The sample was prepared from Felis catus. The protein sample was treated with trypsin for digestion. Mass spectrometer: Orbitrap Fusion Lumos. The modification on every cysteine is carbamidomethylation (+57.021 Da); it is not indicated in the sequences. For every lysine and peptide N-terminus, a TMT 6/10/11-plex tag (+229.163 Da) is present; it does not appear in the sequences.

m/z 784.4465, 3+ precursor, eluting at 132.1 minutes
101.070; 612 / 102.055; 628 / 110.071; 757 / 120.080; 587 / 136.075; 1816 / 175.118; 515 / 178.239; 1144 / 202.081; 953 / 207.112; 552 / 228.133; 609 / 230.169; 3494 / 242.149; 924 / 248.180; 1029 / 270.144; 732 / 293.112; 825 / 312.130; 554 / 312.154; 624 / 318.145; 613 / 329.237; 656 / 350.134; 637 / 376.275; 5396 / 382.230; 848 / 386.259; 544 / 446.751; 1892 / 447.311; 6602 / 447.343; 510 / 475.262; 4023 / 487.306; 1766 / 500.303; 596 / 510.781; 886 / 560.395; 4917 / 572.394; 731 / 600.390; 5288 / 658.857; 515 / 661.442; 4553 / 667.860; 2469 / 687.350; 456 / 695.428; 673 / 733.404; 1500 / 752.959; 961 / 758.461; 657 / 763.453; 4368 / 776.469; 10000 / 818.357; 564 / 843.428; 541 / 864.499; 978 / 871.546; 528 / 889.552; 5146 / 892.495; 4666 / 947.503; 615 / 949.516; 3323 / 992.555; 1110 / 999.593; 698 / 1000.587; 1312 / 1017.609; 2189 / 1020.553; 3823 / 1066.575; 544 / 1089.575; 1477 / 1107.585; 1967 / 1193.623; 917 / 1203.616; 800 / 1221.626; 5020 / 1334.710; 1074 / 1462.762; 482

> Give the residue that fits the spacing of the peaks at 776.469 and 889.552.
Peak-to-peak difference 113.083; matches leucine or isoleucine (L/I), residue mass 113.084.

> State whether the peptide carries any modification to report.
Yes. Reportable: deamidation on N14.

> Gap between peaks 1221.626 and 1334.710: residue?
The spacing comes out at 113.084. That corresponds to leucine or isoleucine (L/I), residue mass 113.084.

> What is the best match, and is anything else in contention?
1. VGTIYEGASNIQLN[+0.9840]TIAK: 99%

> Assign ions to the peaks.
101.070: Imm-Q
102.055: Imm-E
136.075: Imm-Y
202.081: SN internal
228.133: NI internal
230.169: tag ion
242.149: IQ internal
293.112: YE internal
329.237: b1
350.134: YEG internal
376.275: y1
386.259: b2
447.311: y2
487.306: b3
500.303: y7-H2O++
560.395: y3
572.394: a4
600.390: b4
661.442: y4
758.461: y5-H2O
763.453: b5
776.469: y5
864.499: a6
871.546: y6-H2O
889.552: y6
892.495: b6
949.516: b7
992.555: a8
999.593: y7-H2O
1000.587: y7-NH3
1017.609: y7
1020.553: b8
1089.575: b9-H2O
1107.585: b9
1203.616: b10-H2O
1221.626: b10
1334.710: b11
1462.762: b12

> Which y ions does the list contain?
y1, y2, y3, y4, y5, y6 and y7.